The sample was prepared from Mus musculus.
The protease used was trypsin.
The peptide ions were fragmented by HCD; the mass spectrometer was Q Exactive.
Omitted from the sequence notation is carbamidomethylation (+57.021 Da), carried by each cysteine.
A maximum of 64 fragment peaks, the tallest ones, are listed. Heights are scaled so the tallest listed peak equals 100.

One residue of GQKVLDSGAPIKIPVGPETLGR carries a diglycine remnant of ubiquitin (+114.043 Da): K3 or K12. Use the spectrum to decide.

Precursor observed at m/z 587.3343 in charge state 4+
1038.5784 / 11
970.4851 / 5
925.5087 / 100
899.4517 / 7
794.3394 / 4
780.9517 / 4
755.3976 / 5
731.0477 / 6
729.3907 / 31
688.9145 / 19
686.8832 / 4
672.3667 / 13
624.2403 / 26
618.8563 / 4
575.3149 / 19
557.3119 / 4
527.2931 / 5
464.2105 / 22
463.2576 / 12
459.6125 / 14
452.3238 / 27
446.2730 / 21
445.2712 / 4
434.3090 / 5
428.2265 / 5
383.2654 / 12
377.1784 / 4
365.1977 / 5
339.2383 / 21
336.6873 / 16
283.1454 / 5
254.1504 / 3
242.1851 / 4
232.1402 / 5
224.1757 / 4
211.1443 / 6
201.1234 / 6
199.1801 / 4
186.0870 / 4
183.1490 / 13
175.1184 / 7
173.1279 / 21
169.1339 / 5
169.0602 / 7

K3 fits y13+++ at 459.6125, y13++ at 688.9145 and b8 at 899.4517; the alternative, K12, fails to. Site assignment: K3 (GQK(+114.04)VLDSGAPIKIPVGPETLGR).

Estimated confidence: 99%
Fragment annotation:
* 175.1184 = y1
* 232.1402 = y2
* 446.2730 = y4
* 575.3149 = y5
* 672.3667 = y6
* 336.6873 = y6++
* 729.3907 = y7
* 365.1977 = y7++
* 925.5087 = y9
* 463.2576 = y9++
* 688.9145 = y13++
* 459.6125 = y13+++
* 186.0870 = b2
* 428.2265 = b3
* 527.2931 = b4
* 755.3976 = b6
* 899.4517 = b8
* 970.4851 = b9
* 169.0602 = b2-NH3
* 183.1490 = int(PI-CO)
* 211.1443 = int(PI)
* 242.1851 = int(IK)
* 254.1504 = int(PVG)
* 339.2383 = int(PIK)
* 452.3238 = int(PIKI)